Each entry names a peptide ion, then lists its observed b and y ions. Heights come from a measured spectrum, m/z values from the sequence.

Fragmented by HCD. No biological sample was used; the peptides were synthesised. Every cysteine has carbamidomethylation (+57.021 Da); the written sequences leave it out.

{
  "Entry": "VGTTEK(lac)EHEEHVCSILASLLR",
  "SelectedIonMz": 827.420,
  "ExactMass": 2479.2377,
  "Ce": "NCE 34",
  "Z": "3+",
  "mz": [157.097, 175.119, 258.145, 288.203, 488.319, 559.356, 672.440, 675.302, 785.524, 872.556, 1083.495, 1191.092],
  "rel_int": [35, 100, 18, 31, 12, 40, 40, 41, 16, 59, 14, 23],
  "assignment": ["b2", "y1", "b3", "y2", "y4", "y5", "y6", "b11++", "y7", "y8", "b9", "y20++"]
}

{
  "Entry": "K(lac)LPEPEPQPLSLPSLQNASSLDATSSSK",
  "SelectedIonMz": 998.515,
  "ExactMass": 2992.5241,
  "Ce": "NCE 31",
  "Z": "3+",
  "mz": [147.113, 234.145, 314.207, 321.177, 408.209, 411.260, 432.229, 448.222, 509.257, 540.303, 544.785, 580.294, 648.307, 695.321, 701.385, 704.849, 766.398, 796.892, 808.405, 895.437, 953.492, 982.469, 1002.018, 1050.055, 1053.506, 1088.562, 1167.549, 1201.646, 1207.626, 1288.678, 1293.668, 1401.762, 1592.776],
  "rel_int": [37, 10, 35, 7, 21, 6, 3, 10, 16, 8, 4, 7, 8, 15, 1, 4, 12, 13, 36, 8, 6, 100, 1, 1, 9, 4, 16, 3, 1, 8, 2, 10, 24],
  "assignment": ["y1", "y2", "b2", "y3", "y4", "b3", "b7++", "y9++", "y5", "b4", "b9++", "y6", "y13++", "y7", "b12++", "y14++", "b6", "y16++", "y8", "y9", "y19++", "y10", "y20++", "b19++", "y11", "b9", "y12", "b10", "b22++", "b11", "b24++", "b12", "y16"]
}

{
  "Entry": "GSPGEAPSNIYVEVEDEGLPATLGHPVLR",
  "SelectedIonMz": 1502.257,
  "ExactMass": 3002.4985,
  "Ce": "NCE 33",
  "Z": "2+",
  "mz": [175.119, 299.135, 484.324, 621.383, 678.405, 791.489, 892.536, 910.427, 1060.626, 1230.732, 1253.153, 1359.774, 1474.801, 1603.844, 1702.912, 1831.955, 1931.023],
  "rel_int": [21, 16, 56, 8, 36, 10, 12, 16, 100, 23, 13, 32, 12, 17, 24, 22, 10],
  "assignment": ["y1", "b4", "y4", "y5", "y6", "y7", "y8", "b10", "y10", "y12", "y23++", "y13", "y14", "y15", "y16", "y17", "y18"]
}

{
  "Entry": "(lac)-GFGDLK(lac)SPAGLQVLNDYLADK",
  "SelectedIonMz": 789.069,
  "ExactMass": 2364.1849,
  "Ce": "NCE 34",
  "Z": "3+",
  "mz": [130.050, 147.113, 262.140, 277.118, 333.177, 334.140, 446.261, 449.167, 562.251, 609.324, 724.351, 758.904, 762.367, 802.420, 838.394, 849.399, 951.478, 1050.547, 1178.605, 1291.689, 1348.711, 1419.748, 1516.801, 1603.833],
  "rel_int": [2, 19, 25, 77, 46, 36, 24, 100, 33, 26, 17, 10, 12, 6, 57, 6, 77, 44, 24, 6, 14, 5, 13, 7],
  "assignment": ["b1", "y1", "y2", "b2", "y3", "b3", "y4", "b4", "b5", "y5", "y6", "y14++", "b6", "y15++", "y7", "b7", "y8", "y9", "y10", "y11", "y12", "y13", "y14", "y15"]
}

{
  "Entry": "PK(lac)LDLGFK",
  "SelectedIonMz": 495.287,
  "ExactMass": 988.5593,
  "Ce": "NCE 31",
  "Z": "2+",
  "mz": [147.113, 294.181, 298.176, 320.189, 351.203, 411.260, 446.761, 464.287, 526.287, 579.314, 639.371, 692.398, 696.393, 843.461, 892.514],
  "rel_int": [100, 27, 56, 3, 23, 17, 2, 65, 76, 16, 4, 49, 13, 6, 40],
  "assignment": ["y1", "y2", "b2", "b5++", "y3", "b3", "y7++", "y4", "b4", "y5", "b5", "y6", "b6", "b7", "y7"]
}

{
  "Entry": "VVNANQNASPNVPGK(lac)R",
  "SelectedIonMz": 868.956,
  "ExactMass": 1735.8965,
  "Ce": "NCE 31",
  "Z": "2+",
  "mz": [175.119, 199.144, 313.187, 384.224, 432.257, 498.267, 529.309, 626.326, 628.378, 811.406, 839.473, 898.438, 926.505, 997.543, 1111.585, 1208.602, 1239.644, 1353.687, 1424.724],
  "rel_int": [9, 12, 13, 9, 16, 1, 100, 5, 1, 8, 44, 1, 28, 19, 13, 5, 26, 5, 6],
  "assignment": ["y1", "b2", "b3", "b4", "y3", "b5", "y4", "b6", "y5", "b8", "y7", "b9", "y8", "y9", "y10", "b12", "y11", "y12", "y13"]
}

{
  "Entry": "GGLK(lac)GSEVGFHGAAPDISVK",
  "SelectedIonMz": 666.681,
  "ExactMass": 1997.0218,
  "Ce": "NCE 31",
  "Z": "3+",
  "mz": [115.050, 147.113, 228.134, 246.181, 329.692, 333.213, 428.250, 429.240, 446.297, 485.272, 497.769, 502.756, 561.324, 571.304, 572.304, 599.814, 649.349, 658.377, 713.870, 729.414, 757.386, 785.897, 800.451, 857.473, 876.931, 885.955, 926.465, 942.497, 994.532, 1141.600, 1198.621, 1297.690, 1552.739],
  "rel_int": [4, 41, 55, 15, 1, 28, 19, 6, 31, 4, 22, 1, 8, 8, 2, 17, 29, 24, 7, 10, 18, 100, 5, 44, 5, 36, 4, 1, 17, 3, 7, 1, 1],
  "assignment": ["b2", "y1", "b3", "y2", "y6++", "y3", "b4", "y9++", "y4", "b5", "y10++", "b10++", "y5", "y11++", "b6", "y12++", "y13++", "y6", "y14++", "y7", "y15++", "y16++", "y8", "y9", "b18++", "y17++", "b19++", "y18++", "y10", "y11", "y12", "y13", "b16"]
}

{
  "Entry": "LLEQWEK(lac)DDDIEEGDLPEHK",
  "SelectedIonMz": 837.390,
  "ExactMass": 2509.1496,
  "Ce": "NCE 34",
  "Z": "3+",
  "mz": [147.113, 227.175, 284.172, 312.179, 356.218, 398.203, 413.214, 462.725, 484.277, 510.267, 623.351, 670.356, 698.815, 738.378, 756.328, 795.400, 799.398, 856.386, 920.908, 924.442, 944.410, 999.515, 1013.947, 1053.485, 1114.542, 1166.569, 1229.568, 1281.596, 1344.595, 1396.623, 1511.650, 1711.766, 1840.808],
  "rel_int": [12, 43, 43, 4, 10, 2, 6, 2, 7, 100, 41, 11, 2, 8, 3, 48, 8, 5, 2, 41, 3, 7, 4, 49, 3, 11, 2, 9, 13, 10, 13, 7, 2],
  "assignment": ["y1", "b2", "y2", "y5++", "b3", "y7++", "y3", "y8++", "b4", "y4", "y5", "b5", "y12++", "y6", "y13++", "y7", "b6", "y14++", "y15++", "y8", "b15++", "b7", "y16++", "y9", "b8", "y10", "b9", "y11", "b10", "y12", "y13", "y14", "y15"]
}

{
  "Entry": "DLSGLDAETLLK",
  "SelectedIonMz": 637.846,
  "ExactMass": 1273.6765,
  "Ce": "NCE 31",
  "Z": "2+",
  "mz": [147.113, 229.118, 260.197, 316.150, 337.708, 373.172, 373.281, 395.221, 451.763, 474.329, 486.256, 523.790, 580.332, 601.283, 603.371, 674.408, 789.435, 801.362, 902.410, 902.519, 959.541, 1015.494, 1046.573, 1128.578],
  "rel_int": [24, 100, 21, 19, 1, 29, 13, 1, 3, 25, 10, 1, 1, 1, 15, 37, 85, 1, 1, 20, 49, 1, 92, 1],
  "assignment": ["y1", "b2", "y2", "b3", "y6++", "b4", "y3", "y7++", "y8++", "y4", "b5", "y10++", "y11++", "b6", "y5", "y6", "y7", "b8", "b9", "y8", "y9", "b10", "y10", "b11"]
}

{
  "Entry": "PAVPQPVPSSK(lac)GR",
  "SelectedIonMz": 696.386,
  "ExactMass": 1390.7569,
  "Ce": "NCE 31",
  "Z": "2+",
  "mz": [169.097, 175.119, 232.140, 268.166, 352.190, 365.218, 401.725, 450.251, 493.277, 514.280, 519.289, 562.807, 590.330, 612.341, 689.398, 703.373, 802.442, 873.483, 899.495, 1027.553, 1124.606, 1160.631, 1223.674],
  "rel_int": [89, 3, 9, 30, 14, 2, 2, 8, 7, 1, 2, 28, 3, 2, 3, 31, 1, 1, 100, 4, 63, 1, 4],
  "assignment": ["b2", "y1", "y2", "b3", "y6++", "b4", "y7++", "y8++", "b5", "y9++", "y4", "y10++", "b6", "y11++", "b7", "y6", "y7", "b9", "y8", "y9", "y10", "b11", "y11"]
}

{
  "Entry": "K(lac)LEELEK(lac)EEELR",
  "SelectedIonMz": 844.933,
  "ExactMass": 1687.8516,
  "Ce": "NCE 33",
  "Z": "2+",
  "mz": [175.119, 288.203, 314.207, 417.246, 443.250, 546.288, 572.293, 675.331, 875.447, 1004.490, 1117.573, 1246.616, 1375.659, 1488.743],
  "rel_int": [27, 19, 27, 8, 28, 11, 11, 17, 32, 39, 40, 35, 100, 23],
  "assignment": ["y1", "y2", "b2", "y3", "b3", "y4", "b4", "y5", "y6", "y7", "y8", "y9", "y10", "y11"]
}

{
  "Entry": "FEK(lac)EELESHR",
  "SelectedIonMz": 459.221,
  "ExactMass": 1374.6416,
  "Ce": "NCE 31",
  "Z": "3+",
  "mz": [156.593, 175.119, 200.109, 239.121, 264.630, 277.118, 303.642, 321.172, 385.693, 399.210, 450.215, 477.234, 528.253, 550.273, 606.277, 614.794, 641.337, 735.320, 770.379, 848.404, 899.422],
  "rel_int": [2, 64, 21, 1, 7, 18, 8, 9, 2, 100, 12, 26, 100, 35, 35, 8, 32, 19, 26, 4, 18],
  "assignment": ["y2++", "y1", "y3++", "b3++", "y4++", "b2", "b4++", "y5++", "y6++", "y3", "y7++", "b3", "y4", "y8++", "b4", "y9++", "y5", "b5", "y6", "b6", "y7"]
}